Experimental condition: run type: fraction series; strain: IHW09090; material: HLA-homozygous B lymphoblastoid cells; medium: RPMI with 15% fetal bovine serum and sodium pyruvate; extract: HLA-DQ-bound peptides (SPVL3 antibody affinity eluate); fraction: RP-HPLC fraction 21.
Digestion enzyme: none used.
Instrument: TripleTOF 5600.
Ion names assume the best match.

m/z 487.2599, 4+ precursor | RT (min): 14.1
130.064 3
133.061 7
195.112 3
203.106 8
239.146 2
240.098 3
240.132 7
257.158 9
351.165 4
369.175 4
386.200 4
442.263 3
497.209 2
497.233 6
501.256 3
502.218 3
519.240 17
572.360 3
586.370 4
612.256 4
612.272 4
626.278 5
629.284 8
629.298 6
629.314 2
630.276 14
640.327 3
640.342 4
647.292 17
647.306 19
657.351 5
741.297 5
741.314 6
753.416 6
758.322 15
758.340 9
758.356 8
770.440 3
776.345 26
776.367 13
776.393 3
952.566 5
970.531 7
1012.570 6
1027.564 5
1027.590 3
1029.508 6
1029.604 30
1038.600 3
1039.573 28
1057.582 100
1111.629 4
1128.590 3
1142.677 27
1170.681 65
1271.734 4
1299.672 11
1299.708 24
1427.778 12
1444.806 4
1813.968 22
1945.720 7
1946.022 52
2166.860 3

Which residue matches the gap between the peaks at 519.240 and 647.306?
The peaks are 128.066 apart, matching glutamine (Q) with residue mass 128.059.

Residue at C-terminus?
Asparagine, written N.

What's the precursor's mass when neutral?
1945.010 Da = 4 × (m/z − 1.00728).

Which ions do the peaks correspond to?
y1 = 133.061, y4 = 519.240, y5 = 647.306, y6 = 776.345, b4 = 501.256, b5 = 657.351, b6 = 770.440, b7^2 = 442.263, b9 = 1057.582, b10 = 1170.681, b11 = 1299.708, b12 = 1427.778, b15 = 1813.968, y4-NH3 = 502.218, y5-H2O = 629.284, y5-NH3 = 630.276, y6-H2O = 758.340, b5-NH3 = 640.327, b6-NH3 = 753.416, b8-H2O = 952.566, b9-H2O = 1039.573, a10 = 1142.677, internal QK = 257.158, internal EQK = 386.200

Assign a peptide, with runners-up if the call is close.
{"RASWRIISSIEQKEEN": "99%"}

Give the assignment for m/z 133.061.
The m/z 133.061 peak is y1, meaning the last residue (N), charge 1+.

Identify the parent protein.
14-3-3 protein epsilon (YWHAE, P62258), residues 57 to 72.

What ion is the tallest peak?
The ion observed at m/z 1057.582 is b9. It represents the first 9 residues (RASWRIISS), charge 1+.

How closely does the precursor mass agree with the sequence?
m/z (calc) = 487.2577; error = +4.5 ppm.